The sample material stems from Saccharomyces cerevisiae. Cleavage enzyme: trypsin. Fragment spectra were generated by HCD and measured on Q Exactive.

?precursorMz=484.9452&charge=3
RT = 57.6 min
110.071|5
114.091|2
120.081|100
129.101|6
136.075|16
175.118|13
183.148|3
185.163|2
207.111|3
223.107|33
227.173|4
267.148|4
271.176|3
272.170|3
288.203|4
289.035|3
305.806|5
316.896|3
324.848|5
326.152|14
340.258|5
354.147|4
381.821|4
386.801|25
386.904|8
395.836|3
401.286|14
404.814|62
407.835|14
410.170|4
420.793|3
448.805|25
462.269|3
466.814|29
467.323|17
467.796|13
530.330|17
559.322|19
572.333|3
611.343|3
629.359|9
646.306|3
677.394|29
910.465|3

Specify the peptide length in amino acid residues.
The peptide is 12 residues long.

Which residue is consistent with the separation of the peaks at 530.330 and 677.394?
For a gap of 147.064, the match is phenylalanine (F), with residue mass 147.068.

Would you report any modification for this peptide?
No reportable modification.

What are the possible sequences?
KVISNSFFELLR
P(correct): 99%
Lower-ranked matches: none found

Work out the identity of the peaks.
y1 +R = 175.118 | y2 +L = 288.203 | y3 +L = 401.286 | y4 +E = 530.330 | y5 +F = 677.394 | b6 = 629.359 | y2-NH3 = 271.176 | b6-H2O = 611.343 | immonium F = 120.081

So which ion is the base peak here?
The m/z 120.081 peak is immonium F, meaning the immonium ion of phenylalanine.